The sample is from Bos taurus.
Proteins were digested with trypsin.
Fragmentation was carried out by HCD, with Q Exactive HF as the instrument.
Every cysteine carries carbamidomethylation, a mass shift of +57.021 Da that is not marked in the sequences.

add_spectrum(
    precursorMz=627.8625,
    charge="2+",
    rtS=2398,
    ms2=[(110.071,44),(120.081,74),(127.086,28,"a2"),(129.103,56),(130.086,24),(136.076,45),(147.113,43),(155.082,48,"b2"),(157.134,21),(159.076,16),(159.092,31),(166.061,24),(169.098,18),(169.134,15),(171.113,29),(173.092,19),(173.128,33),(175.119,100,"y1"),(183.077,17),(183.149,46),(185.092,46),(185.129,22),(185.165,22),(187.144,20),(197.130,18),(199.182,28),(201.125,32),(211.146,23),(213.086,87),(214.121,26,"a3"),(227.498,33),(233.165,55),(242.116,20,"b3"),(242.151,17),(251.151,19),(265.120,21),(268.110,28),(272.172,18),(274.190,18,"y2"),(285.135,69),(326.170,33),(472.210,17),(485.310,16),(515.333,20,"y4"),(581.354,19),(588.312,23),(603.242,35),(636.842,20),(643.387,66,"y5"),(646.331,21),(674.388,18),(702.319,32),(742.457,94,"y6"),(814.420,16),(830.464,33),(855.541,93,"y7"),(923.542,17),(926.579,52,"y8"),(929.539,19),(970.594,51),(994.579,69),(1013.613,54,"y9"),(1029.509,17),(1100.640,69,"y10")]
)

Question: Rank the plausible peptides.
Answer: {"GPSSALVQQLVR": "very high"}